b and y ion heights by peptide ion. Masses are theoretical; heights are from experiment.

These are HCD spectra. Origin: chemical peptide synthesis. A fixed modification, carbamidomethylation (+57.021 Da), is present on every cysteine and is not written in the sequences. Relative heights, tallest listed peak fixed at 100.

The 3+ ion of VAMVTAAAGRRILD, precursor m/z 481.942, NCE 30
171.113 19 b2
302.153 4 b3
436.259 1 y8^2
471.778 4 y9^2
522.301 39 y10^2
571.836 46 y11^2
637.356 100 y12^2
672.874 70 y13^2

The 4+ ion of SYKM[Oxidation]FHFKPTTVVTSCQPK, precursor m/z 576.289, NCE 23
244.166 5 y2
310.147 5 y5^2
360.671 18 y6^2
410.205 15 y7^2
462.229 4 b11^3
495.252 24 b12^3
528.274 31 b13^3
532.255 13 y4
560.787 2 y10^2
561.957 11 b14^3
619.287 42 y5
642.316 4 b10^2
684.685 2 y17^3
692.840 15 b11^2
720.334 100 y6
742.374 78 b12^2
791.908 18 b13^2
819.403 29 y7
842.432 2 b14^2

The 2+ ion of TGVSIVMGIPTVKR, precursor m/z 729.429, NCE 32
159.076 7 b2
175.119 12 y1
258.145 15 b3
303.214 2 y2
345.177 16 b4
451.268 2 y8^2
458.261 13 b5
500.802 5 y9^2
557.329 9 b6
600.383 60 y5
600.860 10 y11^2
713.467 9 y6
745.391 2 b8
770.488 71 y7
858.475 1 b9
901.529 100 y8
1000.597 91 y9
1113.681 15 y10
1200.713 23 y11